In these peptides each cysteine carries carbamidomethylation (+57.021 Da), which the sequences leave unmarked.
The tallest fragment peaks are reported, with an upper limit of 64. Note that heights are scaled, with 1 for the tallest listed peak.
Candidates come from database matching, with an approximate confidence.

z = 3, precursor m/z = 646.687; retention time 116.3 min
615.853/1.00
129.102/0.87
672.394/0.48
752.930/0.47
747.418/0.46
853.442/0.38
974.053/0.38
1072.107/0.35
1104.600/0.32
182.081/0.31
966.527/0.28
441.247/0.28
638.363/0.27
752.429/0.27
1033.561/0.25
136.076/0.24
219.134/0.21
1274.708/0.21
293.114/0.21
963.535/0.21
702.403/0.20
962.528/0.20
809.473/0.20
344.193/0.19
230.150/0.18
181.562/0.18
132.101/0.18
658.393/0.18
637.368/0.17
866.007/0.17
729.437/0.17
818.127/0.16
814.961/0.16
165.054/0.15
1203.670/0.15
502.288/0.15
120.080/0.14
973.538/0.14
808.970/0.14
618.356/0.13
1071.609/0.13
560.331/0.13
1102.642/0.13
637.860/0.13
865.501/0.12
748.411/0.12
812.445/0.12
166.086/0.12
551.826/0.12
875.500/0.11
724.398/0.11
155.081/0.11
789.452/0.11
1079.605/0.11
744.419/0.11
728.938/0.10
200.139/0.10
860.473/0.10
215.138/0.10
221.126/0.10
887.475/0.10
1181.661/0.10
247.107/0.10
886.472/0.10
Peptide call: IEKPRHIEVQILGDQY
Assignment confidence: 0.90
Other contenders: none
Mods: none
Elemental formula: C87H140N24O26
Source protein: Pyruvate carboxylase, mitochondrial (PC, P11498)
Residues: 239-254
Species: Homo sapiens
Precursor neutral mass: 1937.039 Da
Residues whose order the peaks leave open: I1-E8, G13-D14
Peak assignments: imm. Y = 136.076; y1 = 182.081; a2 = 215.138; y2-NH3 = 293.114; b8(2+) = 502.288; b9(2+) = 551.826; b10(2+) = 615.853; b11(2+) = 672.394; b12(2+) = 728.938; b12(2+) M+1 = 729.437; b6-NH3 = 744.419; b14(2+) = 814.961; b9 = 1102.642

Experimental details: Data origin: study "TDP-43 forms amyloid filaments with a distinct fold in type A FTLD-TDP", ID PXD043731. The sample was obtained from Homo sapiens. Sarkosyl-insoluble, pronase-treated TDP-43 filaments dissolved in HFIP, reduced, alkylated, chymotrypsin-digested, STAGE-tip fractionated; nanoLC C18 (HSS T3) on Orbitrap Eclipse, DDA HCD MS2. For digestion, chymotrypsin was used. For these measurements the instrument was Orbitrap Eclipse and fragmentation was done by HCD.